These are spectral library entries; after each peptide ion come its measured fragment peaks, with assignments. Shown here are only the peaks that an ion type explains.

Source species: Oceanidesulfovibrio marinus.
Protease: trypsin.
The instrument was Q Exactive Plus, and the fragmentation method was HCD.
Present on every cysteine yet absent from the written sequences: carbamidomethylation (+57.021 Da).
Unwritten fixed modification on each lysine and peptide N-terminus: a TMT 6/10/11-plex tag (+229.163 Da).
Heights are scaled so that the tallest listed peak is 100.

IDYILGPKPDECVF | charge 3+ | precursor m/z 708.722
120.08 30 F immonium
133.04 6 C(cam) immonium
136.08 6 Y immonium
166.09 32 y1
230.17 33 cleaved tag
265.15 9 y2
342.13 22 internal PDE
343.25 9 b1
458.28 21 b2
502.16 15 internal PDEC
512.34 15 internal GPK
601.23 10 internal PDECV
621.34 41 b3
625.42 5 internal LGPK
679.93 100 b8²⁺
706.44 4 a4
734.43 56 b4
766.31 11 y6
785.97 14 b10²⁺
847.51 20 b5
850.49 13 b11²⁺
904.53 12 b6
930.50 23 b12²⁺
1277.64 4 y9
Certainty: confident

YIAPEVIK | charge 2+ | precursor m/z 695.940
102.06 5 E immonium
136.08 6 Y immonium
227.10 4 internal PE
230.17 100 cleaved tag
326.17 5 internal PEV
365.24 20 a1
376.27 80 y1
393.23 64 b1
407.76 3 y5²⁺
478.32 10 a2
489.36 27 y2
506.32 62 b2
549.36 5 a3
577.35 73 b3
588.43 14 y3
717.47 4 y4
803.45 9 b5
814.52 70 y5
885.56 36 y6
902.52 9 b6
998.64 15 y7
1015.60 4 b7
Certainty: confident

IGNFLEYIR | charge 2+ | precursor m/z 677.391
102.06 9 E immonium
112.09 6 R-NH3 immonium
120.08 51 F immonium
136.08 44 Y immonium
158.09 10 y1-NH3
175.12 100 y1
230.17 80 cleaved tag
271.18 13 y2-NH3
288.20 5 y2
315.26 24 a1
343.25 30 b1
400.28 15 b2
434.24 5 y3-NH3
451.27 18 y3
514.32 7 b3
661.39 11 b4
668.88 6 precursor-NH3²⁺
774.47 10 b5
903.51 30 b6
1011.52 17 y8
1066.57 14 b7
1179.65 4 b8
Certainty: confident